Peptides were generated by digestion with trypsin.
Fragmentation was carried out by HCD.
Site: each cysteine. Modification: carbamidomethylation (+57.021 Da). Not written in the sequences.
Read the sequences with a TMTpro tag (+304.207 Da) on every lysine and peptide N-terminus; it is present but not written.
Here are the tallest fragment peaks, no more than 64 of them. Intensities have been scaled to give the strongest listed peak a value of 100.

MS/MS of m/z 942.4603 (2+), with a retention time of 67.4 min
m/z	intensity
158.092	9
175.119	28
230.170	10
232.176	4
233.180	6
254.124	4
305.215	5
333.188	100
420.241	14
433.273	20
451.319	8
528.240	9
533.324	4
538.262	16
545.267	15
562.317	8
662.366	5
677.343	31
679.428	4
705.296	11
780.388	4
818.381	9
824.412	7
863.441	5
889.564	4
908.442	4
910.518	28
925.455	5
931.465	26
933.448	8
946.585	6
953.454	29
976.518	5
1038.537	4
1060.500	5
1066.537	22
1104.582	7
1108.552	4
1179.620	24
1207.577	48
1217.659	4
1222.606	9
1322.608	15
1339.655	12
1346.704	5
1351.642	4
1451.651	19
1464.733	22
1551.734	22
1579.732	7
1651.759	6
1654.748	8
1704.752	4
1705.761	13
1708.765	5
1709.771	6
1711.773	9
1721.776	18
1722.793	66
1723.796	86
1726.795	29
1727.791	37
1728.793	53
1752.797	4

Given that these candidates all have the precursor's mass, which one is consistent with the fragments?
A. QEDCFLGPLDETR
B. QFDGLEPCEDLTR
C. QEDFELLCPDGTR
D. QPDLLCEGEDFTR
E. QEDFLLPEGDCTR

Answer: C (QEDFELLCPDGTR).

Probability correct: 0.99
Peak assignments:
m/z 158.092: y1-NH3
m/z 175.119: y1
m/z 305.215: whole tag
m/z 333.188: y3
m/z 433.273: b1
m/z 528.240: y5-NH3
m/z 545.267: y5
m/z 562.317: b2
m/z 677.343: b3
m/z 705.296: y6
m/z 818.381: y7
m/z 824.412: b4
m/z 925.455: a5
m/z 931.465: y8
m/z 933.448: parent-H2O^2+
m/z 953.454: b5
m/z 1038.537: a6
m/z 1060.500: y9
m/z 1066.537: b6
m/z 1179.620: b7
m/z 1207.577: y10
m/z 1322.608: y11
m/z 1339.655: b8
m/z 1451.651: y12
m/z 1551.734: b10